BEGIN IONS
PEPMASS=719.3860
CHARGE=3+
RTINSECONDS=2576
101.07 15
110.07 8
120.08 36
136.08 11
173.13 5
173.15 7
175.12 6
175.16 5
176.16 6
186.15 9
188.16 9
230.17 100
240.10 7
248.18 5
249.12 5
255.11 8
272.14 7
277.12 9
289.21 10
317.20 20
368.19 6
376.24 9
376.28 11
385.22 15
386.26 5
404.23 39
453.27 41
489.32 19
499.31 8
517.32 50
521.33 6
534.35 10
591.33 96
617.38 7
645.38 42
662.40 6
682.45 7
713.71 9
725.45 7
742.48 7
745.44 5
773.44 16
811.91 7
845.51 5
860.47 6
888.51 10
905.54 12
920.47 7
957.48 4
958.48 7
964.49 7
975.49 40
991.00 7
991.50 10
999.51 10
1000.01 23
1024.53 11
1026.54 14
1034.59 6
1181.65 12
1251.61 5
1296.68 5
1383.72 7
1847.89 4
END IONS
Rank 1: (+229.16)-SSLQQSDFEYK(+229.16)LD(-18.01)R
ID confidence: 0.90
PTMs: a TMT 6/10/11-plex tag on the N-terminus, a TMT 6/10/11-plex tag on K11 and dehydration on D13
Elemental formula: C90[13C]8H152N22[15N]2O30
Theoretical neutral mass: 2155.1315 Da
Error: +2.2 ppm
Explained intensity: 79%
Residues the ladder does not order: none
Marked peaks:
y1	175.12
y2	272.14
y3	385.22
y4	742.48
y5	905.54
y5 2+	453.27
y6	1034.59
y7	1181.65
y7 2+	591.33
y8	1296.68
y9	1383.72
y13 2+	920.47
b1	317.20
b2	404.23
b3	517.32
b4	645.38
b5	773.44
b6	860.47
b7	975.49
b9	1251.61
y2-NH3	255.11
y3-NH3	368.19
y4-NH3	725.45
y5-NH3	888.51
y11-NH3 2+	811.91
b3-H2O	499.31
b7-H2O	957.48
b7-NH3	958.48
a1	289.21
a2	376.24
a3	489.32
a4	617.38
a5	745.44
parent-NH3 3+	713.71
int. FE-CO	249.12
int. FE	277.12
int. YK(+229.16)	521.33
imm Q	101.07
imm F	120.08
imm Y	136.08
cleaved tag	230.17

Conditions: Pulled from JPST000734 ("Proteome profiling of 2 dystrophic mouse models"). The sample is from Mus musculus. Sample details: strain: C57BL/6 background; material: tibialis anterior muscle; health: mixed: healthy and Duchenne muscular dystrophy models; time: 16 weeks of age; multiplexed genotypes: wild type, mdx, mdx52 (3 mice each); fraction: IEF fraction 56. Proteins were subjected to digestion with trypsin. For these measurements the instrument was Q Exactive and fragmentation was done by HCD.